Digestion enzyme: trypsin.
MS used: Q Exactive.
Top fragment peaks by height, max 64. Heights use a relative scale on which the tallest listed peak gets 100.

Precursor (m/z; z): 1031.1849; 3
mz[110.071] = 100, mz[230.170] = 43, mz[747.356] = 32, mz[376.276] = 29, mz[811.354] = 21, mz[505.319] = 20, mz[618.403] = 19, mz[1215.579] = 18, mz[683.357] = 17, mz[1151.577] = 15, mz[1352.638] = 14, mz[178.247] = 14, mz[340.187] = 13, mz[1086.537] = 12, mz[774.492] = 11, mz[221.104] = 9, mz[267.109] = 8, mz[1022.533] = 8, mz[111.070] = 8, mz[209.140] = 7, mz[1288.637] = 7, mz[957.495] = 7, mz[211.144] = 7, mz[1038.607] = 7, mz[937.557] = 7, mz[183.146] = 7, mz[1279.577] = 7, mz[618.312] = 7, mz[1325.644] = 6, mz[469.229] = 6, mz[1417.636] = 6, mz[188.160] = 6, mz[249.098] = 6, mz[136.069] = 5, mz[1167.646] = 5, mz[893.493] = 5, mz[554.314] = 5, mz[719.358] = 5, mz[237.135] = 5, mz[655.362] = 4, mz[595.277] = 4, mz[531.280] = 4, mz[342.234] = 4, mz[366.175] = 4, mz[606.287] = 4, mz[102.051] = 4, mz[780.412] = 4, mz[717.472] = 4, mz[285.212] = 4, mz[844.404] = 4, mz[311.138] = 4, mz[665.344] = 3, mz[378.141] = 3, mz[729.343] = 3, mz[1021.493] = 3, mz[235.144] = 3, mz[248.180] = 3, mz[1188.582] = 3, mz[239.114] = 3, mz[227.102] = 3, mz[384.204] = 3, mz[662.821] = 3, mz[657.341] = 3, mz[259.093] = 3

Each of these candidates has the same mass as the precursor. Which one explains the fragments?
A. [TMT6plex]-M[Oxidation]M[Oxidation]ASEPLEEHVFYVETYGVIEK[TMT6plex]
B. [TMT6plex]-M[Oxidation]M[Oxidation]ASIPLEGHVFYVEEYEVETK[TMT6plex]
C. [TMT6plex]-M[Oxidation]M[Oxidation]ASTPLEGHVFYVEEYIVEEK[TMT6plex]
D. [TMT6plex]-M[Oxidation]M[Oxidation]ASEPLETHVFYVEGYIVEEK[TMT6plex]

Answer: A ([TMT6plex]-M[Oxidation]M[Oxidation]ASEPLEEHVFYVETYGVIEK[TMT6plex]).

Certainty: almost certain, 99%
Matched peaks: 110.071 is imm(H), 230.170 is whole tag, 747.356 is b5-CH4SO, 376.276 is y1, 811.354 is b5, 505.319 is y2, 618.403 is y3, 1215.579 is b9-CH4SO, 1352.638 is b10-CH4SO, 340.187 is internal EPL, 1086.537 is b8-CH4SO, 774.492 is y5, 957.495 is b7-CH4SO, 1038.607 is y7, 937.557 is y6, 1279.577 is b9, 618.312 is b4-CH4SO, 469.229 is internal EPLE, 1167.646 is y8, 595.277 is b3, 531.280 is b3-CH4SO, 366.175 is internal EHV, 606.287 is internal PLEEH, 780.412 is y11-NH3(2+), 717.472 is y4, 844.404 is b6-CH4SO, 1021.493 is b7, 384.204 is internal HVF